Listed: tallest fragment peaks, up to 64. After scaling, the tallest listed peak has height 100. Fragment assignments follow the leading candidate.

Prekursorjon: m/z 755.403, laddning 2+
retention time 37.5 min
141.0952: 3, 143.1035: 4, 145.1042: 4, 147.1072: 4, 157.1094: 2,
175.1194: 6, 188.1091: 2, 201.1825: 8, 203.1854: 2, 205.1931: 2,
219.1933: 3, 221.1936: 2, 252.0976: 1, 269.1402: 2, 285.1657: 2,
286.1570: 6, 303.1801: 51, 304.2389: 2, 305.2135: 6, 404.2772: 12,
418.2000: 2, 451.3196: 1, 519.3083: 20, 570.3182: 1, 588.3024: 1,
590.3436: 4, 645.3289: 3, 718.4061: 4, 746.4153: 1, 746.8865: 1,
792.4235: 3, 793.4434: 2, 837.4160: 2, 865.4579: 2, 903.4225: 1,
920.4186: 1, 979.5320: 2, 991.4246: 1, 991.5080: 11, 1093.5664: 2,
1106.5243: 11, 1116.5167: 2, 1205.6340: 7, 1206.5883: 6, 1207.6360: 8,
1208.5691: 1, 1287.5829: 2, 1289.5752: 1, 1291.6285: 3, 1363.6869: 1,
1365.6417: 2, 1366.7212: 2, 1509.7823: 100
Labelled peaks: 175.1194 (y(1)); 303.1801 (y(2)); 418.2000 (y(3)); 588.3024 (y(5)); 645.3289 (y(6)); 991.5080 (y(9)); 1106.5243 (y(10)); 404.2772 (b(1)); 519.3083 (b(2)); 590.3436 (b(3)); 718.4061 (b(4)); 865.4579 (b(5)); 979.5320 (b(7)); 1207.6360 (b(9)); 157.1094 (y(1)-H2O); 285.1657 (y(2)-H2O); 903.4225 (y(8)-NH3); 746.8865 (precursor-NH3^2); 305.2135 (whole tag)
Likeliest peptide: (itraq8)-VDAQFGGIDQR
Confidence: 99%
Mods: an iTRAQ 8-plex tag on the N-terminus
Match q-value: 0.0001

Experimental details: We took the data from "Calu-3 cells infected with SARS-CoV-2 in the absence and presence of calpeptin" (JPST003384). Source organism: Homo sapiens. Conditions of this sample: strain: Calu-3; material: cells. Protein cleavage by trypsin. Instrument: TripleTOF 5600.